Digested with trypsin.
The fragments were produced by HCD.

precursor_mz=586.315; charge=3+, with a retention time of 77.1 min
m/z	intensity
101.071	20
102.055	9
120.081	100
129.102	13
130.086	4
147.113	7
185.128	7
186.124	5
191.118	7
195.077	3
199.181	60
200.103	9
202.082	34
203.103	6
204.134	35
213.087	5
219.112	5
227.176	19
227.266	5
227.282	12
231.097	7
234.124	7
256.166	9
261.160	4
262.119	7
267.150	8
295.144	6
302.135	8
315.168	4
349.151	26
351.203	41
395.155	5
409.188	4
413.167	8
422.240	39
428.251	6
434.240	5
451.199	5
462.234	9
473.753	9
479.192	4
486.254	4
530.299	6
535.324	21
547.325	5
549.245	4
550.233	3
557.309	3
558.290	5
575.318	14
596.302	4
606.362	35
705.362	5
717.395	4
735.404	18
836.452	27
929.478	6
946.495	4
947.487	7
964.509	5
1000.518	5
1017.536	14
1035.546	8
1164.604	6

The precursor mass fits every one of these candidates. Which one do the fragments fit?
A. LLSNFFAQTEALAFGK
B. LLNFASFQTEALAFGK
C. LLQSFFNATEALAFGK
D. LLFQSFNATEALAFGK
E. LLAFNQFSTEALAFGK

The answer is A.

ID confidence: 0.99
Fragment matches:
| m/z | ion |
|---|---|
| 147.113 | y1 |
| 204.134 | y2 |
| 351.203 | y3 |
| 422.240 | y4 |
| 535.324 | y5 |
| 606.362 | y6 |
| 735.404 | y7 |
| 836.452 | y8 |
| 964.509 | y9 |
| 1035.546 | y10 |
| 227.176 | b2 |
| 428.251 | b4 |
| 575.318 | b5 |
| 129.102 | y1-H2O |
| 130.086 | y1-NH3 |
| 186.124 | y2-H2O |
| 717.395 | y7-H2O |
| 946.495 | y9-H2O |
| 947.487 | y9-NH3 |
| 473.753 | y9-H2O++ |
| 1017.536 | y10-H2O |
| 1164.604 | y11-H2O |
| 557.309 | b5-H2O |
| 558.290 | b5-NH3 |
| 705.362 | b6-NH3 |
| 199.181 | a2 |
| 547.325 | a5 |
| 185.128 | int AL |
| 191.118 | int FA-CO |
| 200.103 | int AQ |
| 202.082 | int SN |
| 203.103 | int TE-CO |
| 213.087 | int TE-H2O |
| 219.112 | int FA |
| 231.097 | int TE |
| 234.124 | int NF-CO |
| 256.166 | int ALA |
| 262.119 | int NF |
| 267.150 | int FF-CO |
| 295.144 | int FF |
| 302.135 | int TEA |
| 315.168 | int LSN |
| 349.151 | int SNF |
| 409.188 | int NFF |
| 462.234 | int LSNF |
| 101.071 | imm. Q |
| 102.055 | imm. E |
| 120.081 | imm. F |